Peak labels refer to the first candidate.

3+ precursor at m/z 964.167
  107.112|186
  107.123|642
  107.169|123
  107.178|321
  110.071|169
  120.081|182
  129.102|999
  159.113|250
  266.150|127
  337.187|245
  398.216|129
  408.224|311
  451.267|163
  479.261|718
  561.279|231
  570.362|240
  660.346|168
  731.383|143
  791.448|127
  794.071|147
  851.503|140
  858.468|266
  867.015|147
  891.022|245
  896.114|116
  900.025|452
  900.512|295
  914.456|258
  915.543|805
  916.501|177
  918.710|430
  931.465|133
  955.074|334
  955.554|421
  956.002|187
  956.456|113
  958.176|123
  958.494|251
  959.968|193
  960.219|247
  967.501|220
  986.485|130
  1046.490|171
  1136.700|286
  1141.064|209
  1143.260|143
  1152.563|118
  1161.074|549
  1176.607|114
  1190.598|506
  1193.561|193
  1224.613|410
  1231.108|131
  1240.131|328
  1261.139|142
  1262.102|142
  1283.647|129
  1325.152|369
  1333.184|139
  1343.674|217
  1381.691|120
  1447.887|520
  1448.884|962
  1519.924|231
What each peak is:
  120.081 immonium F
  129.102 y1-H2O
  570.362 b6
  851.503 b9
  958.176 p-H2O+++
  958.494 p-NH3+++
  967.501 y8
  1152.563 y20-NH3++
  1161.074 y20++
  1261.139 y22++
  1325.152 y24++
  1381.691 y25++
Possible identities:
* KIGASLPPSMEDRVVDIDLRGTFDMK: 60%
Precursor neutral mass: 2889.479 Da

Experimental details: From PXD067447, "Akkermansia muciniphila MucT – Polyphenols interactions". The analysed material came from Akkermansia muciniphila ATCC BAA-835. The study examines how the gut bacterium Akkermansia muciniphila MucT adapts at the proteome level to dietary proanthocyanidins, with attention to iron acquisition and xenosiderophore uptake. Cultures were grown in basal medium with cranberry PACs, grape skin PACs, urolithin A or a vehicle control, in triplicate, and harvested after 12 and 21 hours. Sample details: strain: MucT (ATCC BAA-835); material: cells; medium: basal medium; treatment: vehicle control; time: 21 h. Proteolytic enzyme: trypsin. Spectra were recorded on Orbitrap Exploris 480 using HCD fragmentation.